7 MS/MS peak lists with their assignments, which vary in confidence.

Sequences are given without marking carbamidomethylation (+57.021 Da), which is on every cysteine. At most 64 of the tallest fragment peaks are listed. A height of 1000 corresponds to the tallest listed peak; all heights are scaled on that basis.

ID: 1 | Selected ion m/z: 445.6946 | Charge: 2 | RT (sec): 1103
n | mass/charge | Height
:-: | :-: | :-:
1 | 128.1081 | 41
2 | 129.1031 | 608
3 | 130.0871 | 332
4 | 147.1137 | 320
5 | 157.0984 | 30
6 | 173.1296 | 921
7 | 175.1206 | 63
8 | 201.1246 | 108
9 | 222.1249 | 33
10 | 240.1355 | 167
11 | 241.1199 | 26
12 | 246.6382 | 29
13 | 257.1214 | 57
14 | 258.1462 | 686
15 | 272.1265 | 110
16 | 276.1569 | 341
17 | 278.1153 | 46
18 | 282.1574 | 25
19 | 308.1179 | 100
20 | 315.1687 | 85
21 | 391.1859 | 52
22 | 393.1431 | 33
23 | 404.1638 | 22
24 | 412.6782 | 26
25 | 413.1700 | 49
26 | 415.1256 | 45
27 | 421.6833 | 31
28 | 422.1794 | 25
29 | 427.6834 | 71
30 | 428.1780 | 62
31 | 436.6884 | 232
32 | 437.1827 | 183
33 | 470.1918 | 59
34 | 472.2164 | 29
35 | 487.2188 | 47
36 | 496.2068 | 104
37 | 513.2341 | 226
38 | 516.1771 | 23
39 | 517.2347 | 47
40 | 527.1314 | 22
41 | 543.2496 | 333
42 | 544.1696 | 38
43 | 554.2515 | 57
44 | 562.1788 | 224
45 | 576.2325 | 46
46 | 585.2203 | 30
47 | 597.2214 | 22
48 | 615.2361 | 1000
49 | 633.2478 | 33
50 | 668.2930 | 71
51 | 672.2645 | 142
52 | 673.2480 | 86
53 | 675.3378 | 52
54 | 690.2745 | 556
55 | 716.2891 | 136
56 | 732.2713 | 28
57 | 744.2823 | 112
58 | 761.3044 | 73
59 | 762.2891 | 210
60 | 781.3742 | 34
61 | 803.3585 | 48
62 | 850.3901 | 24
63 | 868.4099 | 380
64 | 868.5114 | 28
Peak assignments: 147.11: y1 +K | 276.16: y2 +E | 413.17: y3 +D[+21.9819] | 576.23: y4 +Y | 690.27: y5 +N | 803.36: y6 +I | 201.12: b2 +SI | 315.17: b3 +N | 615.24: b5 +YD[+21.9819] | 744.28: b6 +E | 129.10: y1-H2O | 130.09: y1-NH3 | 258.15: y2-H2O | 672.26: y5-H2O | 673.25: y5-NH3 | 173.13: a2 | 716.29: a6 | 437.18: parent-NH3^2 | 278.12: int(NY) | 415.13: int(NYD[+21.9819]) | 544.17: int(NYD[+21.9819]E)
Sequence: SINYDEK with a sodium ion in place of a proton (+21.982 Da) (unlocalised)
Reliability: fairly high, 90%

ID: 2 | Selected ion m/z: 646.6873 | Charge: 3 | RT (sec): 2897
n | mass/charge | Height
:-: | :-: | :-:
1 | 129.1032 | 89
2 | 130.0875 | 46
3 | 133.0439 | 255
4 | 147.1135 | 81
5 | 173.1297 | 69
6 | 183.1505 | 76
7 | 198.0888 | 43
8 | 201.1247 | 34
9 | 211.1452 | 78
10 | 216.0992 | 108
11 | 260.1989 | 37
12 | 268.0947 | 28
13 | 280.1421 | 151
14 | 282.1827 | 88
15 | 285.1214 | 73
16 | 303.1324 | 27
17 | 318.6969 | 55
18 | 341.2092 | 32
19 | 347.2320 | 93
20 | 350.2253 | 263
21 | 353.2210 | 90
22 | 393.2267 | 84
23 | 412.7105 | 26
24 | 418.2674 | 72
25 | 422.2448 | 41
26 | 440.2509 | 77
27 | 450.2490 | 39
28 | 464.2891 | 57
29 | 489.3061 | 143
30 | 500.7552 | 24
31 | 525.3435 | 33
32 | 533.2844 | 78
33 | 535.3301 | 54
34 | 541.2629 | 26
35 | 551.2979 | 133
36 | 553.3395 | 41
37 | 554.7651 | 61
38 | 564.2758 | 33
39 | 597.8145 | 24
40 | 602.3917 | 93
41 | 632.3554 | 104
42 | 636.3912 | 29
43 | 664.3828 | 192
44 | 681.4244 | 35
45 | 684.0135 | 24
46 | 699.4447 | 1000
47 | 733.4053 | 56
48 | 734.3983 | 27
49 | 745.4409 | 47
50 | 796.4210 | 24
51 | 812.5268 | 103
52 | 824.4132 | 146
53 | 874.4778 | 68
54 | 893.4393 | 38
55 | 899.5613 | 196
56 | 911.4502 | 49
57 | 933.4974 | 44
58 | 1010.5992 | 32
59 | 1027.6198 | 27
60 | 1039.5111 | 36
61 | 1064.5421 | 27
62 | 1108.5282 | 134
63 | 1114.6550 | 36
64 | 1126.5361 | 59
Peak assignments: 147.11: y1 +K | 260.20: y2 +L | 347.23: y3 +S | 418.27: y4 +A | 489.31: y5 +A | 602.39: y6 +L | 699.44: y7 +P | 350.23: y7^2 | 812.53: y8 +L | 899.56: y9 +S | 1027.62: y10 +Q | 1114.66: y11 +S | 280.14: b3 +AAH | 393.23: b4 +L | 450.25: b5 +G | 551.30: b6 +T | 664.38: b7 +L | 824.41: b8 +C | 412.71: b8^2 | 911.45: b9 +S | 1039.51: b10 +Q | 1126.54: b11 +S | 796.42: b16^2 | 129.10: y1-H2O | 130.09: y1-NH3 | 201.12: y4-NH3^2 | 1010.60: y10-NH3 | 533.28: b6-H2O | 893.44: b9-H2O | 1108.53: b11-H2O | 554.77: b11-H2O^2 | 636.39: a7 | 183.15: int(LP-CO) | 198.09: int(SQ-H2O) | 211.15: int(LP) | 216.10: int(SQ) | 282.18: int(PLA) | 285.12: int(SQS-H2O) | 303.13: int(SQS) | 353.22: int(PLAA) | 440.25: int(PLAAS) | 553.34: int(PLAASL) | 133.04: imm. C(cam)
Sequence: AAHLGTLCSQSLPLAASLK
Reliability: high, 99%
Chemical formula: C84H144N24O26S
Theoretical neutral mass: 1937.0404 Da
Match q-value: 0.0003

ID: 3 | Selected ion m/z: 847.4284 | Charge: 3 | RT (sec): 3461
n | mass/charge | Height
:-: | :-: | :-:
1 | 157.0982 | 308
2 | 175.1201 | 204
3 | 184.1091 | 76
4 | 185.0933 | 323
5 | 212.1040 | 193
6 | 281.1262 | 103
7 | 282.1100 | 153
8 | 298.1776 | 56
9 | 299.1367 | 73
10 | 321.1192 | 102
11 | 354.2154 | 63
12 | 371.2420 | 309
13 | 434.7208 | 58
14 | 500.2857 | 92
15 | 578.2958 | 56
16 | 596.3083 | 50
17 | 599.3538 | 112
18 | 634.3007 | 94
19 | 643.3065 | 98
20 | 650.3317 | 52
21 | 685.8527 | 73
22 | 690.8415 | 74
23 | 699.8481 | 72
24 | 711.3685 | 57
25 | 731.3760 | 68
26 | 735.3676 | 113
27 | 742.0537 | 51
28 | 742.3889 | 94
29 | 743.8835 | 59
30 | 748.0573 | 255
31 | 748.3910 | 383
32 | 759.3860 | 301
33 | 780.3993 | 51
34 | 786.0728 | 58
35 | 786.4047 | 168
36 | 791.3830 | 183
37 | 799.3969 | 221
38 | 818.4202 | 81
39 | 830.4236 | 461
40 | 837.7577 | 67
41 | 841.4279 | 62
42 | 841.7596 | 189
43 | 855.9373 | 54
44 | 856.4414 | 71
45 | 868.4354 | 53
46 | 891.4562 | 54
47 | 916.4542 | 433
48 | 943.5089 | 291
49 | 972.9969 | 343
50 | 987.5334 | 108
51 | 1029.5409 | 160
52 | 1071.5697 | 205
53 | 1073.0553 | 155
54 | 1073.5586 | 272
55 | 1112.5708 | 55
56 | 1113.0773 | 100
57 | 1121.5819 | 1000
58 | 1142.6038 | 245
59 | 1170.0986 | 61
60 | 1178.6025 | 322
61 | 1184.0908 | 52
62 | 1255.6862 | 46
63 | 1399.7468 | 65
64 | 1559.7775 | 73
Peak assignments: nothing assigned
Sequence: unassigned

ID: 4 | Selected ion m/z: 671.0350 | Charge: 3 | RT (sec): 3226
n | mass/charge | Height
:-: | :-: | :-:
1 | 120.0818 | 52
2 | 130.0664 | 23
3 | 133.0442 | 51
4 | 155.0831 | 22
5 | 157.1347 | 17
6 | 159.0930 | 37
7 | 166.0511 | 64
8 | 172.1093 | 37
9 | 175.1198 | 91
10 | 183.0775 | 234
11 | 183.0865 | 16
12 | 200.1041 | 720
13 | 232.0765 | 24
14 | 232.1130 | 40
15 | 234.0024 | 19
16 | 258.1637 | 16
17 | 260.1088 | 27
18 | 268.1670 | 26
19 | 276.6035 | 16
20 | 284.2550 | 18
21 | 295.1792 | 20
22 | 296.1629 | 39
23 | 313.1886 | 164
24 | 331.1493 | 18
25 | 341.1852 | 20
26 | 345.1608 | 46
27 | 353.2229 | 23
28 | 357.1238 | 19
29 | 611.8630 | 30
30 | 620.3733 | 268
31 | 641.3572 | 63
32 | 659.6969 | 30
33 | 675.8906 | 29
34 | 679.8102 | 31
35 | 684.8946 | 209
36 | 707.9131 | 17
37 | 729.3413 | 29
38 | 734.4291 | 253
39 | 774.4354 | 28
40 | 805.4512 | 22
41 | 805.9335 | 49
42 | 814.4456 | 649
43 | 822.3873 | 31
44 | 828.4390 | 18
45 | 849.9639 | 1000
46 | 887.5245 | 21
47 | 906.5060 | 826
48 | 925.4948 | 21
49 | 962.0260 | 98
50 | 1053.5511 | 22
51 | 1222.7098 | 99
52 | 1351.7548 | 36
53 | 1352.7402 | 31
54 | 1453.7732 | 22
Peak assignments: 175.12: y1 +R | 774.44: y6 | 620.37: y10^2 | 684.89: y11^2 +E | 734.43: y12^2 +V | 814.45: y13^2 +C | 849.96: y14^2 +A | 906.51: y15^2 +L | 200.10: b2 +AQ | 313.19: b3 +L | 1222.71: y10-NH3 | 611.86: y10-NH3^2 | 1351.75: y11-NH3 | 675.89: y11-H2O^2 | 805.93: y13-NH3^2 | 962.03: y16-NH3^2 | 183.08: b2-NH3 | 295.18: b3-H2O | 296.16: b3-NH3 | 172.11: a2 | 232.08: int(AC) | 232.11: int(CV-CO) | 260.11: int(CV) | 345.16: int(LAC) | 133.04: imm. C(cam) | 159.09: imm. W
Sequence: AQLACVEPVRLQAWLTR
Reliability: high, 99%
Chemical formula: C89H147N27O24S
Theoretical neutral mass: 2010.0833 Da
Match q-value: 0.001

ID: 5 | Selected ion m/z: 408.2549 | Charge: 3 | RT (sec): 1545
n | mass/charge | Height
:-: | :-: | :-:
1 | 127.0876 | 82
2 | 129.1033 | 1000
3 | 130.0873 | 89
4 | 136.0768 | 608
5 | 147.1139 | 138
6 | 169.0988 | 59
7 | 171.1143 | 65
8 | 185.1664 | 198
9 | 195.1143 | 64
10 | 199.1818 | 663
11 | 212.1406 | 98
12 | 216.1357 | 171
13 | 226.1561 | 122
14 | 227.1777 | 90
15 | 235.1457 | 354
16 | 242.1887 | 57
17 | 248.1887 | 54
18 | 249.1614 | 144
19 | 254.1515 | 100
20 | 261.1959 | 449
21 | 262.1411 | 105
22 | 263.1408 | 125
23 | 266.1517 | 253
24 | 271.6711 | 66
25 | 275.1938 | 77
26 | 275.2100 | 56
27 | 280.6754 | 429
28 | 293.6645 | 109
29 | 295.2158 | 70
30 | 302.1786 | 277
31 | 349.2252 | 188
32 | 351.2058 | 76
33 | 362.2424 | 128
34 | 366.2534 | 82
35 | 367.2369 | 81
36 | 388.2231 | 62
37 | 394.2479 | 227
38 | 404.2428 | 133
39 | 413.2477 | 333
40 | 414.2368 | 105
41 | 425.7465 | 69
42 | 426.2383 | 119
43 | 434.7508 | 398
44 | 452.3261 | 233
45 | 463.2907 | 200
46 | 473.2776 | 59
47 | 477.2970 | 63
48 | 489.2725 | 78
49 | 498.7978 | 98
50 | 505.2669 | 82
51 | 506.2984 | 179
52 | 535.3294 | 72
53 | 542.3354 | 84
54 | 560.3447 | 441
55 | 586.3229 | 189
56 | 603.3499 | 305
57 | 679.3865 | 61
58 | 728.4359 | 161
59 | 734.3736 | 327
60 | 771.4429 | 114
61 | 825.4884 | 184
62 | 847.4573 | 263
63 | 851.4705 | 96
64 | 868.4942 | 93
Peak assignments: nothing assigned
Sequence: no peptide assigned

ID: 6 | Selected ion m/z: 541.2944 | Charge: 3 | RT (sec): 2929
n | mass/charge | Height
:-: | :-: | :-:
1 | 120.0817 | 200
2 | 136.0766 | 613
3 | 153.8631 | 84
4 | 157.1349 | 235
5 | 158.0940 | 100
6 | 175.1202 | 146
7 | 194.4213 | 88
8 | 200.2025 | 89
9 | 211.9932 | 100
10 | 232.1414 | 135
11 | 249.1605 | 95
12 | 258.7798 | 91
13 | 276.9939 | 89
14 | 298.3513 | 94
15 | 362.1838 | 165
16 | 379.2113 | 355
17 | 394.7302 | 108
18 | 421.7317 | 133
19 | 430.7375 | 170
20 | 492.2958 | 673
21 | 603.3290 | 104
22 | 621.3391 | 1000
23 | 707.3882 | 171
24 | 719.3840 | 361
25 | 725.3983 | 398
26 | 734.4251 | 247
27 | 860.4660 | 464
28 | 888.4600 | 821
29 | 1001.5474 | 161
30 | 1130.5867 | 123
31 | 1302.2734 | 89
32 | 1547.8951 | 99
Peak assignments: 175.12: y1 +R | 232.14: y2 +G | 379.21: y3 +F | 492.30: y4 +I | 621.34: y5 +E | 734.43: y6 +I | 719.38: y12^2 | 725.40: b7 | 888.46: b8 +Y | 1001.55: b9 +I | 1130.59: b10 +E | 158.09: y1-NH3 | 362.18: y3-NH3 | 603.33: y5-H2O | 707.39: b7-H2O | 157.13: a2 | 860.47: a8 | 120.08: imm. F | 136.08: imm. Y
Sequence: AIERAPSYIEIFGR
Reliability: high, 99%
Chemical formula: C74H116N20O21
Theoretical neutral mass: 1620.8624 Da
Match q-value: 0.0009

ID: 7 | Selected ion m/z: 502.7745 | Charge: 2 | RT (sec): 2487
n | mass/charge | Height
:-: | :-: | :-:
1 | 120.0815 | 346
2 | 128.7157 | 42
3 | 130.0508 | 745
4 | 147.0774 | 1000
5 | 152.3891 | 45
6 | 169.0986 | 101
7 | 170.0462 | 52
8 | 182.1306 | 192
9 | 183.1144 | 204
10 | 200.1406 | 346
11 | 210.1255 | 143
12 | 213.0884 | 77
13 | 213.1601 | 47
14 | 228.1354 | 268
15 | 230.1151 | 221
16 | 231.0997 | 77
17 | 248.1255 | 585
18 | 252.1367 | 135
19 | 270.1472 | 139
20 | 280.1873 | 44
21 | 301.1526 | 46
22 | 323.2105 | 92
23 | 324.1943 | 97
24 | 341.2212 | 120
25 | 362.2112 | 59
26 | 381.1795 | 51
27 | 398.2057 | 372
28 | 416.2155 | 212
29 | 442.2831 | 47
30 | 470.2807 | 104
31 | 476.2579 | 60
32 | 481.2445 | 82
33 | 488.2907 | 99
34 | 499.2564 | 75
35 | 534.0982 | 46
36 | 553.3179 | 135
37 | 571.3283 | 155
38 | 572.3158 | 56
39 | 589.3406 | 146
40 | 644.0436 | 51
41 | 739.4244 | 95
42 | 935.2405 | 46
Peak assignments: 147.08: y1 +Q | 248.13: y2 +T | 416.22: y4 +PA | 228.14: b2 +QV | 341.22: b3 +L | 488.29: b4 +F | 589.34: b5 +T | 130.05: y1-NH3 | 230.12: y2-H2O | 231.10: y2-NH3 | 301.15: y3-H2O | 398.21: y4-H2O | 499.26: y5-H2O | 210.13: b2-H2O | 323.21: b3-H2O | 324.19: b3-NH3 | 470.28: b4-H2O | 571.33: b5-H2O | 572.32: b5-NH3 | 739.42: b7-H2O | 200.14: a2 | 169.10: int(PA) | 213.16: int(VL) | 252.14: int(TPA-H2O) | 270.15: int(TPA) | 362.21: int(LFT) | 120.08: imm. F
Sequence: QVLFTPATQ
Reliability: high, 99%
Chemical formula: C46H73N11O14
Theoretical neutral mass: 1003.5338 Da
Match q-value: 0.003

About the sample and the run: Digestion protease: trypsin. Measured on Orbitrap Exploris 480 (HCD).